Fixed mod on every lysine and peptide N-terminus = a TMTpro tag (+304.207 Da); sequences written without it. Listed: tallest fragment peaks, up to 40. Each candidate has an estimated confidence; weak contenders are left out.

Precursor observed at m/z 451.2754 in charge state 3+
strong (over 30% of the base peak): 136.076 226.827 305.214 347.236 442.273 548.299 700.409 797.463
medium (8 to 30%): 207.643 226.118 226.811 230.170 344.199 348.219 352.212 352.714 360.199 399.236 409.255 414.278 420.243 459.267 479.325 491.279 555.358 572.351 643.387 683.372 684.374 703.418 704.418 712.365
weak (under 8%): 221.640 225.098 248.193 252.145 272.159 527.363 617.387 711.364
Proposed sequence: HIPGAIVQGR (confidence 0.99)
Formula: C54[13C]7H103N17[15N]2O15; Error: -1.0 ppm; Matched intensity: 47%; Backbone bonds with an ion: 7 of 9; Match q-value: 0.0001; From protein: Proline iminopeptidase (pip, Q6MHR0); Location: 255-264
Explained peaks:
- 221.640: b1^2+
- 226.118: PGA internal
- 305.214: whole tag
- 360.199: y3
- 399.236: y8^2+
- 414.278: a1
- 442.273: b1
- 459.267: y4
- 527.363: a2
- 555.358: b2
- 572.351: y5
- 643.387: y6
- 700.409: y7
- 797.463: y8

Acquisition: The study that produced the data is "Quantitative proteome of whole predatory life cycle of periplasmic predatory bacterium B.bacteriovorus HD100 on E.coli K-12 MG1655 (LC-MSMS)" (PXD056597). Material from Bdellovibrio bacteriovorus HD100 was analysed. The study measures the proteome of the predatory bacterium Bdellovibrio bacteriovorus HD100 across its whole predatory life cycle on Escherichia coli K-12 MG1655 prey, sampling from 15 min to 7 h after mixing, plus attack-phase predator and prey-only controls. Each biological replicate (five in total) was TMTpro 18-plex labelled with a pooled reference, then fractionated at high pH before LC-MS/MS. The sample: strain: HD100 and K-12 MG1655; material: cell pellet; genotype: wild type; medium: Ca/HEPES buffer. Digestion protease: trypsin. MS used: Orbitrap Fusion Lumos.